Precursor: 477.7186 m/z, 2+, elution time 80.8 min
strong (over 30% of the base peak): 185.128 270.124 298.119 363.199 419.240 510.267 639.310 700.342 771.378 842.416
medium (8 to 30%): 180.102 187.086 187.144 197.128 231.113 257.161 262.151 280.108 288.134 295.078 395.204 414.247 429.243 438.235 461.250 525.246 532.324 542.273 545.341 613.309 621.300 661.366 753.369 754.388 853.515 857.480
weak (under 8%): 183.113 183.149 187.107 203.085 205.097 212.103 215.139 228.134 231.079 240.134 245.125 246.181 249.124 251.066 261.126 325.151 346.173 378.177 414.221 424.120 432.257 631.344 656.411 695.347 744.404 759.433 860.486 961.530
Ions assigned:
m/z 262.15: y2
m/z 363.20: y3
m/z 510.27: y4
m/z 639.31: y5
m/z 245.13: y2-NH3
m/z 346.17: y3-NH3
m/z 621.30: y5-H2O
m/z 298.12: b2-H2O
m/z 288.13: a2
Candidate: EWEFTSR
ID confidence: high, 99%
Elemental formula: C43H59N11O14 | Mass error: -1.7 ppm | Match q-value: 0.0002 | Residues the ladder does not order: E1-W2, S6-R7

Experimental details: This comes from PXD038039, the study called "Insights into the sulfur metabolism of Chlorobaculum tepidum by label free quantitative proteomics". Species of origin: Chlorobaculum tepidum TLS. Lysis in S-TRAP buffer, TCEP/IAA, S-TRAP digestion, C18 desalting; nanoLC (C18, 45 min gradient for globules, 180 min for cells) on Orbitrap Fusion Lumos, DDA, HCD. Experimental condition: material: whole cell lysate; time: 40 hours post incubation. Proteins were digested with trypsin. Fragmentation by HCD.